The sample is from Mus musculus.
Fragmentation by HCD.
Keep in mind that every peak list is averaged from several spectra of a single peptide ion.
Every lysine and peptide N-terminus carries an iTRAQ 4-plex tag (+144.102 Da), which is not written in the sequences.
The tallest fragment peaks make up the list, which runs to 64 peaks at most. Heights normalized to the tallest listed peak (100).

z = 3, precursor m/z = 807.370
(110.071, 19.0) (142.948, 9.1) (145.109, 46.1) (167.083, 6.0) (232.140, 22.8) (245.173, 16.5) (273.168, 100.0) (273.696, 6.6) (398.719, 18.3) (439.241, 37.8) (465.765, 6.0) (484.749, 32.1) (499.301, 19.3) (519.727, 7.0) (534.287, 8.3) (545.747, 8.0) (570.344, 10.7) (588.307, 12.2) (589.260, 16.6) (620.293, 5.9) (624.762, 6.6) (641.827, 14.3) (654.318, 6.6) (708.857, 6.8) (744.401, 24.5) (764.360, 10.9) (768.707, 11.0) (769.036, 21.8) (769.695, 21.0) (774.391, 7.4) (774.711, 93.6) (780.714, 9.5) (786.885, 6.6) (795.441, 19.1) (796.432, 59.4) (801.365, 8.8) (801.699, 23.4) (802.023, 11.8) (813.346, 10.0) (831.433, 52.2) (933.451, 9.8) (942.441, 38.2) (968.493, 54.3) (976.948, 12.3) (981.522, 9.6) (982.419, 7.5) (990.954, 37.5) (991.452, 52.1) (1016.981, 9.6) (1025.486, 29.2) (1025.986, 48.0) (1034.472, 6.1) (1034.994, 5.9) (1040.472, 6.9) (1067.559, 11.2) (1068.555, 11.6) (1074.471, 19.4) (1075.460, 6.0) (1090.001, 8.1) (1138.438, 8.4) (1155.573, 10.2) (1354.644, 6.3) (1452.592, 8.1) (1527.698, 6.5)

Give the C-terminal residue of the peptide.
R, that is, arginine.

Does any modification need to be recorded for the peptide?
Yes. Mods: phosphorylation on S3.

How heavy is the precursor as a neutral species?
Result 2419.088 Da; calc: (m/z − 1.00728) × 3.

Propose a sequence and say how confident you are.
QPS[+79.9663]PSQSSDSQVHSGVQVEGR
Posterior probability: 95%

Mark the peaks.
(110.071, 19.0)[imm H] (142.948, 9.1)[?] (145.109, 46.1)[intact tag] (167.083, 6.0)[?] (232.140, 22.8)[y2] (245.173, 16.5)[a1] (273.168, 100.0)[b1] (273.696, 6.6)[?] (398.719, 18.3)[?] (439.241, 37.8)[b3-H3PO4] (465.765, 6.0)[?] (484.749, 32.1)[y9++] (499.301, 19.3)[?] (519.727, 7.0)[?] (534.287, 8.3)[y10++] (545.747, 8.0)[?] (570.344, 10.7)[?] (588.307, 12.2)[y5] (589.260, 16.6)[?] (620.293, 5.9)[?] (624.762, 6.6)[?] (641.827, 14.3)[y12++] (654.318, 6.6)[?] (708.857, 6.8)[?] (744.401, 24.5)[y7] (764.360, 10.9)[?] (768.707, 11.0)[?] (769.036, 21.8)[?] (769.695, 21.0)[?] (774.391, 7.4)[?] (774.711, 93.6)[precursor-H3PO4+++] (780.714, 9.5)[?] (786.885, 6.6)[?] (795.441, 19.1)[?] (796.432, 59.4)[?] (801.365, 8.8)[precursor-H2O+++] (801.699, 23.4)[precursor-NH3+++] (802.023, 11.8)[precursor-NH3+++ isotope] (813.346, 10.0)[?] (831.433, 52.2)[y8] (933.451, 9.8)[y18-H2O++] (942.441, 38.2)[y18++] (968.493, 54.3)[y9] (976.948, 12.3)[y19-H3PO4++] (981.522, 9.6)[?] (982.419, 7.5)[?] (990.954, 37.5)[?] (991.452, 52.1)[?] (1016.981, 9.6)[?] (1025.486, 29.2)[y20-H3PO4++] (1025.986, 48.0)[y20-H3PO4++ isotope] (1034.472, 6.1)[?] (1034.994, 5.9)[?] (1040.472, 6.9)[b9-H3PO4] (1067.559, 11.2)[y10] (1068.555, 11.6)[y10 isotope] (1074.471, 19.4)[y20++] (1075.460, 6.0)[?] (1090.001, 8.1)[?] (1138.438, 8.4)[b9] (1155.573, 10.2)[?] (1354.644, 6.3)[b12-H3PO4] (1452.592, 8.1)[b12] (1527.698, 6.5)[?]

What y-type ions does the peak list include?
y2, y5, y7, y8, y9, y10, y12, y18 and y20.